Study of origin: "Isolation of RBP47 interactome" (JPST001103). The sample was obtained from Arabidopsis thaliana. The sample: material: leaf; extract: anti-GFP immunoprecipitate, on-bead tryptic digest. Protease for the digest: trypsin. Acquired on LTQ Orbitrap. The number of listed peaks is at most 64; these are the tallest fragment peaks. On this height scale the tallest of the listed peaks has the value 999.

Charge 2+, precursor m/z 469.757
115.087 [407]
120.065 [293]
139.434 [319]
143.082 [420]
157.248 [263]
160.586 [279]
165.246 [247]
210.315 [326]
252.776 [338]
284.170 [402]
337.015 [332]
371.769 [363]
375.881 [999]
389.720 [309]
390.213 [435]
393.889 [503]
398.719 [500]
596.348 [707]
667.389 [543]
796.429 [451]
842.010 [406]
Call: AAEAAQLHK
Reliability: almost certain
PTMs: none
Formula: C40H67N13O13
Calculated monoisotopic mass: 937.4981 Da
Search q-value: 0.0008
Neutral mass: 937.499 Da
Stretches of unproven order: A5-L7, H8-K9
Fragment assignments:
* 115.087 = a(2)
* 143.082 = b(2)
* 284.170 = y(2)
* 389.720 = y(7)-H2O²⁺
* 398.719 = y(7)²⁺
* 596.348 = y(5)
* 667.389 = y(6)
* 796.429 = y(7)